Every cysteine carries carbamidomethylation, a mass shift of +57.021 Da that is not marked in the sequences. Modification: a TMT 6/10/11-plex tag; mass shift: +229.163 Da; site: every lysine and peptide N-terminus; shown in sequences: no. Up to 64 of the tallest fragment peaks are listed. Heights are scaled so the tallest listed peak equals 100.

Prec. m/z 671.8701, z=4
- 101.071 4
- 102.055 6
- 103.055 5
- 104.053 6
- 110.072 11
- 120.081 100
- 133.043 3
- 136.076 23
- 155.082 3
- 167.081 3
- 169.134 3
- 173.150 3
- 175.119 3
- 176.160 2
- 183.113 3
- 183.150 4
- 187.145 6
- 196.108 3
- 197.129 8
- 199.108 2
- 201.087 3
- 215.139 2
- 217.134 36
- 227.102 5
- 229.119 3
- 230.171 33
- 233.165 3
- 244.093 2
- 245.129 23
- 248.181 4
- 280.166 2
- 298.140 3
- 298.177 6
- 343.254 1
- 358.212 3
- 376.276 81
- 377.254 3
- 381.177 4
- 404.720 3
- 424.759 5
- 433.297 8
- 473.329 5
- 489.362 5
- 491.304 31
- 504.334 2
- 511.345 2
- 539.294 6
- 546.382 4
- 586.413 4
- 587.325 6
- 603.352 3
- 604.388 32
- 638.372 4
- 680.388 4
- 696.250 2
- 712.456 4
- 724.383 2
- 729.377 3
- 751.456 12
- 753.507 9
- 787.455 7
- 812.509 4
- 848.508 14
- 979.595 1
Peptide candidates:
1) PKS(+79.97)PEPEATLTFPFLDK, 99%
PTMs: phosphorylation on S3; Formula: C114[13C]12H198N22[15N]3O36P; Monoisotopic mass: 2683.4483 Da; Error: +1.1 ppm; Intensity explained: 72%; Cleavages seen: 6 of 16; Organism: Homo sapiens; Precursor neutral mass: 2683.451 Da; Residues the ladder does not order: P1-E5, P6-F12
Fragment matches:
102.055,imm E
120.081,imm F
187.145,TL-CO internal
197.129,TL-H2O internal
199.108,PE-CO internal
201.087,EA internal
215.139,TL internal
217.134,FP-CO internal
227.102,PE internal
229.119,LD internal
230.171,intact tag
245.129,FP internal
298.140,PEA internal
358.212,PFL internal
376.276,y1
377.254,b3-H3PO4++
424.759,y5++
491.304,y2
539.294,b5++
603.352,b7-H3PO4++
604.388,y3
729.377,b9-H2O++
751.456,y4
753.507,b3-H3PO4
848.508,y5
979.595,b5-H3PO4

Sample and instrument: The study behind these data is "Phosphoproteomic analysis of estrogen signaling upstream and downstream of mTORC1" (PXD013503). The sample was sourced from Homo sapiens. Conditions of this sample: strain: MCF-7; material: cells; mixed conditions: estrogen; estrogen plus rapamycin. Instrument: Q Exactive.